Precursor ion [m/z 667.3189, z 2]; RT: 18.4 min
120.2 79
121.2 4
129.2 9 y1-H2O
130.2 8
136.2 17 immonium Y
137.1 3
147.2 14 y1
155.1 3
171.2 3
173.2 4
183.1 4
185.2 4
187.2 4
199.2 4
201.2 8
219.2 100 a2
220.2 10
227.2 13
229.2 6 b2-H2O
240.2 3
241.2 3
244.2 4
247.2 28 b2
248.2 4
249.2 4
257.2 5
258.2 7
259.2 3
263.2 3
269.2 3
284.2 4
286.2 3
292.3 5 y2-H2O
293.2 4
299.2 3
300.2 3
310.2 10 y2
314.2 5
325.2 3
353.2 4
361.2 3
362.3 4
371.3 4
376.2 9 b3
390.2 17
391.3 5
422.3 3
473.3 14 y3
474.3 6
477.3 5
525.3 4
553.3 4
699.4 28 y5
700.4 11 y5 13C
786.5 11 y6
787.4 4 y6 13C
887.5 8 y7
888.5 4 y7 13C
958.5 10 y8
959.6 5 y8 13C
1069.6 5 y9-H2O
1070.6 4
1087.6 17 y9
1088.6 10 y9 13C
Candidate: FVEATSPEYYK 99%
Mods: none | Formula: C63H88N12O20 | Theoretical neutral mass: 1332.6238 Da | Precursor mass error: -0.4 ppm | Backbone bonds with an ion: 8 of 10 | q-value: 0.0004 | From protein: Transmembrane protein 214-A (726030, A0A7M7LMR3) | Protein positions: 528-538 | Organism: Apis mellifera | Termini: one end was not made by the enzyme

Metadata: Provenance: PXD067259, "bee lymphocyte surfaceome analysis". The sample derives from Apis mellifera. Digest: trypsin. Instrument: Orbitrap Exploris 240 (fragmentation by HCD). Fragment masses are of low resolution, good to about 0.5 m/z.